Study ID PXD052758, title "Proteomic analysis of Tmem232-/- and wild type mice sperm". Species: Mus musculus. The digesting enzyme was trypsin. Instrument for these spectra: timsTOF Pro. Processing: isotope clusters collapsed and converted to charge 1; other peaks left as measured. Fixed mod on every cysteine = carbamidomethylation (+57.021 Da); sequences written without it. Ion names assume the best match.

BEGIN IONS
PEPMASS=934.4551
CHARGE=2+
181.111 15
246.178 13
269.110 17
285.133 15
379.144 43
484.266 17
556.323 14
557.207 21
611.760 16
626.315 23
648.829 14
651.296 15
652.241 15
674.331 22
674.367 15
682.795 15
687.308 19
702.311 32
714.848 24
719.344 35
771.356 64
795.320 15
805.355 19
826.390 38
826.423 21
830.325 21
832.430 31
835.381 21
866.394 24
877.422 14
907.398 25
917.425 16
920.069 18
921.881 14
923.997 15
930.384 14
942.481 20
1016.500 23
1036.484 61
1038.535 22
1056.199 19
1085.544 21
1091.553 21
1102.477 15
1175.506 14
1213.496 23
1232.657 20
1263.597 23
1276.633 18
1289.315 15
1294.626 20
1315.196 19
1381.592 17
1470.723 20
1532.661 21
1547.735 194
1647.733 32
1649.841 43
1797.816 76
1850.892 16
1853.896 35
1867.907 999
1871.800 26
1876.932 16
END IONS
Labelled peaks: y7 771.356, y11 1263.597, b6 719.344, b7 832.430
Suggested sequence: (pyro)-QPLPWNLHQTTSSYGR
Confidence in the match: high, 90%
Molecular formula: C84H122N24O25 | Calculated mass: 1866.9013 Da | Matched intensity: 6% | Bond coverage: 4 of 15 | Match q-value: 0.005 | Protein match: Stabilizer of axonemal microtubules 4 (Saxo4, Q148A4) | Taxon: Mus musculus | Residues whose order the peaks leave open: Q1-W5, H8-Q9, T10-R16